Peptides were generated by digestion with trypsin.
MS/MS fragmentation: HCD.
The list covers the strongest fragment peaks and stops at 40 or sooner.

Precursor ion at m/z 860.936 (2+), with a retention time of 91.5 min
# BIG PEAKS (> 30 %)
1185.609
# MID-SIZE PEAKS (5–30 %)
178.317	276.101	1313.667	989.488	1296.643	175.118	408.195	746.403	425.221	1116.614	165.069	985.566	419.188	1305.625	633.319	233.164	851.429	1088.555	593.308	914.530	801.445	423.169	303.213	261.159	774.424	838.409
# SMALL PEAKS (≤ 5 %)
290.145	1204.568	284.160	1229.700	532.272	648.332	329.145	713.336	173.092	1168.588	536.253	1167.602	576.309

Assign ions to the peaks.
m/z 175.118: y1
m/z 290.145: y2
m/z 419.188: y3
m/z 532.272: y4
m/z 746.403: y6
m/z 989.488: y8
m/z 1185.609: y10
m/z 593.308: y10++
m/z 1313.667: y11
m/z 261.159: b2
m/z 408.195: b3
m/z 536.253: b4
m/z 1167.602: y10-H2O
m/z 1168.588: y10-NH3
m/z 1296.643: y11-NH3
m/z 648.332: y11-H2O++
m/z 233.164: a2
m/z 276.101: int M(ox)Q
m/z 423.169: int FM(ox)Q

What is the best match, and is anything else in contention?
LFM(ox)QPVQDLTIEDR (fairly confident)

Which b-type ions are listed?
b2, b3 and b4.

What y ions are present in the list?
y1, y2, y3, y4, y6, y8, y10 and y11.

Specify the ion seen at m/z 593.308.
m/z 593.308 is identified as y10++, representing the last 10 residues (PVQDLTIEDR), charge 2+.

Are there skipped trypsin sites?
No missed cleavages.